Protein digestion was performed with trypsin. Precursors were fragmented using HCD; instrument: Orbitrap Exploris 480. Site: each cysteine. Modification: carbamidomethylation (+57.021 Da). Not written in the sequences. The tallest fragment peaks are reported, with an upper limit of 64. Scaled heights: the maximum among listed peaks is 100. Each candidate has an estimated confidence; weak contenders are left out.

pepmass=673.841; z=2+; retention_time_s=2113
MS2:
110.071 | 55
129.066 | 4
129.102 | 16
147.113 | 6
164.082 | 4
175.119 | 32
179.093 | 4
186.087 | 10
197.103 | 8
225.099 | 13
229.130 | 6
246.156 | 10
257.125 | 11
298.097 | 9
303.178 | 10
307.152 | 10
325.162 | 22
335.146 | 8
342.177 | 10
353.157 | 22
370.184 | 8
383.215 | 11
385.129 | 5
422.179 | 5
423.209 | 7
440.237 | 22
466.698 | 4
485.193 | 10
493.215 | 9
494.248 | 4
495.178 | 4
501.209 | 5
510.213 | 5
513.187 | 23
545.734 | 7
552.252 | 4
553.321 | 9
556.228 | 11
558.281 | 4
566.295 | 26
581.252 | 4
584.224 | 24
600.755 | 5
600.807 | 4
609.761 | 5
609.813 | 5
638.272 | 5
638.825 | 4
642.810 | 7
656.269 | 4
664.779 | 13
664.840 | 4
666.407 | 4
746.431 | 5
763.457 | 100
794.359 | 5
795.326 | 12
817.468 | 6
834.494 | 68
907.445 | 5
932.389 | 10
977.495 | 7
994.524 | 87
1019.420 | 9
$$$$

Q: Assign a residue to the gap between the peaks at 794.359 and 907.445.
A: The gap equals 113.086 and corresponds to leucine or isoleucine (L/I), which has a residue mass of 113.084.

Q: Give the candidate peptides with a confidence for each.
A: AGSHCAPLLHQR - 0.99

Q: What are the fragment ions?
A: 175.12: y1 | 303.18: y2 | 440.24: y3 | 553.32: y4 | 666.41: y5 | 763.46: y6 | 834.49: y7 | 994.52: y8 | 566.30: y9^2+ | 609.81: y10^2+ | 129.07: b2 | 353.16: b4 | 513.19: b5 | 584.22: b6 | 794.36: b8 | 907.45: b9 | 423.21: y3-NH3 | 746.43: y6-NH3 | 817.47: y7-NH3 | 977.50: y8-NH3 | 600.81: y10-H2O^2+ | 335.15: b4-H2O | 495.18: b5-H2O | 325.16: a4 | 485.19: a5 | 556.23: a6 | 664.84: p-H2O^2+ | 197.10: int. SH-CO | 225.10: int. SH | 298.10: int. HC | 385.13: int. SHC | 110.07: H immonium